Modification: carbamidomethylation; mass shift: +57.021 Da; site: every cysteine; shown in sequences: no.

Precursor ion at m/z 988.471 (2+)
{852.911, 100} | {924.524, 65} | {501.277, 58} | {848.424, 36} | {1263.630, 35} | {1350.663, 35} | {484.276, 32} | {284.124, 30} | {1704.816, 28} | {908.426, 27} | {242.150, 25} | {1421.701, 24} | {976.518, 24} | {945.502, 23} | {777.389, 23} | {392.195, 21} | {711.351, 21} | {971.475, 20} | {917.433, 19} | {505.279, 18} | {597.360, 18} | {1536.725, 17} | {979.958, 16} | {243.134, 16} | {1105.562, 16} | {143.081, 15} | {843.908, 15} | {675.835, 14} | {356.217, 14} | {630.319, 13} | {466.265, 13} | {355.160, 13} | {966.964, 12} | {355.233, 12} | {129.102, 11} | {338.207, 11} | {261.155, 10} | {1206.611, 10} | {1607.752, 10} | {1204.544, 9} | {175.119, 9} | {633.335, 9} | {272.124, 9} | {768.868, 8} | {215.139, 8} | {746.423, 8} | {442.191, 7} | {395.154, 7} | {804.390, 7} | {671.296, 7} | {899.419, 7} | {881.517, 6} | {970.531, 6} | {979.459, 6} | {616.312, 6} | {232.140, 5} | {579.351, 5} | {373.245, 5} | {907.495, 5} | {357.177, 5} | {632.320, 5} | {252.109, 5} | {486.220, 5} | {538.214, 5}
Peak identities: 175.119 y1 +R, 232.140 y2 +G, 501.277 y5 +PAT, 630.319 y6 +E, 777.389 y7 +F, 848.424 y8 +A, 976.518 y9 +K, 1105.562 y10 +E, 1206.611 y11 +T, 1263.630 y12 +G, 632.320 y12 2+, 1350.663 y13 +S, 675.835 y13 2+, 1421.701 y14 +A, 711.351 y14 2+, 1536.725 y15 +D, 768.868 y15 2+, 1607.752 y16 +A, 804.390 y16 2+, 1704.816 y17 +P, 852.911 y17 2+, 917.433 y18 2+ +E, 143.081 b1 +(carb)-V, 272.124 b2 +E, 843.908 y17-H2O 2+, 908.426 y18-H2O 2+, 979.459 p-H2O 2+, 979.958 p-NH3 2+, 284.124 int(PAD), 355.160 int(PADA), 442.191 int(PADAS)
Peptide matches:
#1 (carb)-VEPADASGTEKAFEPATGR - confident
Modified residues: carbamylation on the N-terminus
Elemental formula: C83H130N24O32
Calculated monoisotopic mass: 1974.9283 Da
Bond coverage: 16 of 18
Protein: 4-trimethylaminobutyraldehyde dehydrogenase (ALDH9A1, P49189)

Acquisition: Species of origin: Homo sapiens. Experimental condition: clinical group: histologically normal; time: fetal; material: testis; extract: basic reversed-phase peptide fractionation; method: basic reversed-phase fractionation, LTQ Orbitrap Elite; fraction: 09. The digest was prepared with trypsin. Spectra were acquired by HCD fragmentation.